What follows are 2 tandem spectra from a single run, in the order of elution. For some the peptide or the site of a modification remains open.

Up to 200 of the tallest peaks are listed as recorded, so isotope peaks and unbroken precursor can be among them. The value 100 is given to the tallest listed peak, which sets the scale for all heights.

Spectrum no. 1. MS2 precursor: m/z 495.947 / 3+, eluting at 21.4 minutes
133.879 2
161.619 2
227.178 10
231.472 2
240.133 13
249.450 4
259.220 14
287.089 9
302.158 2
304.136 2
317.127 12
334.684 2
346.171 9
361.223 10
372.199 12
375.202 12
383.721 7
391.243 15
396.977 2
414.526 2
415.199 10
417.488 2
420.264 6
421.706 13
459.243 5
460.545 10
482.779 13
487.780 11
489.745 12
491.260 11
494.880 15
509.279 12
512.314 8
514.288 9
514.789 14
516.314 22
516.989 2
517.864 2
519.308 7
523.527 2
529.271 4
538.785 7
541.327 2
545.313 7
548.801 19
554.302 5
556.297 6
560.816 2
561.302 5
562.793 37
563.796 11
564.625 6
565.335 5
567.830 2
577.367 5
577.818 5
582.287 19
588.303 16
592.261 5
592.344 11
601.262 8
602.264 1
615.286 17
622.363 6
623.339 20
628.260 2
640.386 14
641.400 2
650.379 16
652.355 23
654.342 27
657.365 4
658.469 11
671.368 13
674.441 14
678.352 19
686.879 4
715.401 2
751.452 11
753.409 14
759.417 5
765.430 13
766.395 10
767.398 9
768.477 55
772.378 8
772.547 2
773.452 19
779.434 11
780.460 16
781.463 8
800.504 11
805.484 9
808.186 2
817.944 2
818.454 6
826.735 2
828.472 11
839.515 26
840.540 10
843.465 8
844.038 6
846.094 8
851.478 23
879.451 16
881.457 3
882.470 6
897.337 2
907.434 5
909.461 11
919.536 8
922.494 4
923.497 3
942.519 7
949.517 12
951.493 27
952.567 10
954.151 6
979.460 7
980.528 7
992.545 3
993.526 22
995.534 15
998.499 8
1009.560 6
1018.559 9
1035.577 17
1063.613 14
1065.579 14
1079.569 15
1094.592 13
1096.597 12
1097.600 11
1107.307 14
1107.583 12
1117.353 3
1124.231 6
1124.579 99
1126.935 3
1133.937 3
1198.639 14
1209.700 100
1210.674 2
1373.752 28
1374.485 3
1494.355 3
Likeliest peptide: IYIS[Dehydrated]GMAPRPSLAK (40%)
Identified fragments: 420.26 is y8 2+, 514.29 is y10 2+, 548.80 is y11 2+, 678.35 is y13-NH3 2+, 686.88 is y13 2+, 751.45 is y7-NH3, 768.48 is y7, 839.52 is y8, 1009.56 is y10-H2O, 1079.57 is y11-NH3, 1096.60 is y11, 1097.60 is y11 isotope, 1209.70 is y12

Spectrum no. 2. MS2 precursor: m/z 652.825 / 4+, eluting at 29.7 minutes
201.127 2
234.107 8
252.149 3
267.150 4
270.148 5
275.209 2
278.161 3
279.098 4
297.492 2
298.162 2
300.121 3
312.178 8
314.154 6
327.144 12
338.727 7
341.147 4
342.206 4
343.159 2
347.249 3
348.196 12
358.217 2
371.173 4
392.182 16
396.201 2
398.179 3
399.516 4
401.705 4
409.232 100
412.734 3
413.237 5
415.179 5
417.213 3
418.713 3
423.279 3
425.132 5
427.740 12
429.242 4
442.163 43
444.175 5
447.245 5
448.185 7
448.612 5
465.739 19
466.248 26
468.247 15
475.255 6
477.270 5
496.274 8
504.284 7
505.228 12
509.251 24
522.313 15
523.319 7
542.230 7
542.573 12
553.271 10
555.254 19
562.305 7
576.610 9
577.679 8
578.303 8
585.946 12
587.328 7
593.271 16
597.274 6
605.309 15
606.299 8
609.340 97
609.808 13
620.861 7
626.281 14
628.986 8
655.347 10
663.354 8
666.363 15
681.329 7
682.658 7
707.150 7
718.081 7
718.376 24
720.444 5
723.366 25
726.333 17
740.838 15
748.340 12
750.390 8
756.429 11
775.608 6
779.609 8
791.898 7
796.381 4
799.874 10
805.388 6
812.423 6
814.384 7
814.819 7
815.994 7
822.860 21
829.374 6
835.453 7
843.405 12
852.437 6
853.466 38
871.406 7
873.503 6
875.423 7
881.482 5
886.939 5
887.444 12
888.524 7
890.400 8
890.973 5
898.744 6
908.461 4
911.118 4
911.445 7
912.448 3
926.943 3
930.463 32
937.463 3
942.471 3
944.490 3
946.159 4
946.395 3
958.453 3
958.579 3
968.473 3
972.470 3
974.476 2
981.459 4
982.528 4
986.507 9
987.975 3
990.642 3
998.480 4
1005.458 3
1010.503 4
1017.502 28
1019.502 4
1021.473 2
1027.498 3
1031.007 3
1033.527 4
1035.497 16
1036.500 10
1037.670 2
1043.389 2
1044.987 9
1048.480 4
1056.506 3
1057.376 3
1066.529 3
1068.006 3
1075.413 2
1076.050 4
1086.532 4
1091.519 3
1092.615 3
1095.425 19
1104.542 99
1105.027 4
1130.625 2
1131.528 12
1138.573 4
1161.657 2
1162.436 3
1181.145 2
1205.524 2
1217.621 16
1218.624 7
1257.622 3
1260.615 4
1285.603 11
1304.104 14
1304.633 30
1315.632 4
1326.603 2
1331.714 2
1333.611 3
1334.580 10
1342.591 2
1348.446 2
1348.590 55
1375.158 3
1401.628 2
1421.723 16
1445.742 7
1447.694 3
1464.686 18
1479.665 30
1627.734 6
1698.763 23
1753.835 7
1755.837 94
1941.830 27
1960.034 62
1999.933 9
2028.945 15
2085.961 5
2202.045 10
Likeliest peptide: [Carbamidomethyl]-FFTREPQDTYHYLPFSLPHR (25%) / FFTREPQDTYH[Carbamidomethyl]YLPFSLPHR (5%)
The doubt is over which residue is modified.
Identified fragments (first sequence): 312.18 is y2, 341.15 is internal PQD, 409.23 is y3, 522.31 is y4, 523.32 is y4 isotope, 585.95 is b13 3+, 609.34 is y5, 756.43 is y6, 835.45 is y7-H2O, 853.47 is y7, 887.44 is y14 2+, 926.94 is b14 2+, 1091.52 is b17-H2O 2+, 1304.63 is precursor 2+, 1342.59 is b10, 1479.67 is b11, 1755.84 is b13, 1999.93 is b15

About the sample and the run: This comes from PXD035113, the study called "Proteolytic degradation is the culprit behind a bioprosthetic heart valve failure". The sample originates from Homo sapiens. The study asks which factors drive structural valve deterioration of bioprosthetic heart valves fixed with ethylene glycol diglycidyl ether (EGDE) instead of glutaraldehyde. Proteomes of EGDE-treated bioprosthetic valves explanted because of structural valve deterioration were compared with native aortic valves excised for calcific aortic valve disease. Proteins were digested with trypsin. Source instrument: maXis.